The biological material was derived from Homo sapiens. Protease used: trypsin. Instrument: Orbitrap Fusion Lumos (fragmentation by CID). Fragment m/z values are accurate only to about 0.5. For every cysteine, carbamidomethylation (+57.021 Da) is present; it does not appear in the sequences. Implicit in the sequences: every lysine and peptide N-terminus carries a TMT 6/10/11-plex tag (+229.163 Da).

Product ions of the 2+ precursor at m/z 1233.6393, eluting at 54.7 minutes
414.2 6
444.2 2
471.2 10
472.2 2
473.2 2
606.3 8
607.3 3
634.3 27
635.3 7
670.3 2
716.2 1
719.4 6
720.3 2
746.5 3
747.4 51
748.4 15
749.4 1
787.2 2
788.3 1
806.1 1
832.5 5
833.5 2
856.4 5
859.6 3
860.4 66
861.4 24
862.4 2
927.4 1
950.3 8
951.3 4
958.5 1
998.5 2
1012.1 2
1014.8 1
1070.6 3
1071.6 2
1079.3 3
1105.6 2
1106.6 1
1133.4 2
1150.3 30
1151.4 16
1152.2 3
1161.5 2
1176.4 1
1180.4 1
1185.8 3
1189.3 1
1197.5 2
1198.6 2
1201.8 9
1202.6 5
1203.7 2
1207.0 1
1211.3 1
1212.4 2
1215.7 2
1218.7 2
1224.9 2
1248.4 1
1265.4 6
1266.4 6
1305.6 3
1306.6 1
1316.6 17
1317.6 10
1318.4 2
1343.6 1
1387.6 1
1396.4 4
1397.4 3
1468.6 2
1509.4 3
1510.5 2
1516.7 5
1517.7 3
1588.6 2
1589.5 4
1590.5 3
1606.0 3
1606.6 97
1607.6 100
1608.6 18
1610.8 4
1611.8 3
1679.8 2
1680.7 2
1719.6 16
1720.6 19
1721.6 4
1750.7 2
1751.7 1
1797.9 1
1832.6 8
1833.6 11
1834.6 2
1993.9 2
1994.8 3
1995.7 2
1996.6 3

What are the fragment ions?
* 716.2 = y5
* 787.2 = y6 +A
* 950.3 = y7 +Y
* 1079.3 = y8 +E
* 1150.3 = y9 +A
* 1265.4 = y10 +D
* 1396.4 = y11 +M
* 1509.4 = y12 +L
* 1606.6 = y13 +P
* 1719.6 = y14 +I
* 1832.6 = y15 +L
* 998.5 = y16²⁺ +Y
* 414.2 = b2 +AI
* 471.2 = b3 +G
* 634.3 = b4 +Y
* 747.4 = b5 +L
* 860.4 = b6 +I
* 1070.6 = b8 +PL
* 1201.8 = b9 +M
* 1316.6 = b10 +D
* 1387.6 = b11 +A
* 1516.7 = b12 +E
* 1679.8 = b13 +Y
* 1588.6 = y13-H2O
* 1589.5 = y13-NH3
* 606.3 = a4
* 719.4 = a5
* 832.5 = a6
* 472.2 = b3 iso1
* 635.3 = b4 iso1
* 748.4 = b5 iso1
* 788.3 = y6 iso1
* 861.4 = b6 iso1
* 951.3 = y7 iso1
* 1071.6 = b8 iso1
* 1151.4 = y9 iso1
* 1202.6 = b9 iso1
* 1266.4 = y10 iso1
* 1317.6 = b10 iso1
* 1397.4 = y11 iso1
* 1510.5 = y12 iso1
* 1517.7 = b12 iso1
* 1590.5 = y13-NH3 iso1
* 1607.6 = y13 iso1
* 1680.7 = b13 iso1
* 1720.6 = y14 iso1
* 1833.6 = y15 iso1

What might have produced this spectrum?
AIGYLIPLMDAEYANYYTR
Certainty: almost certain, 99%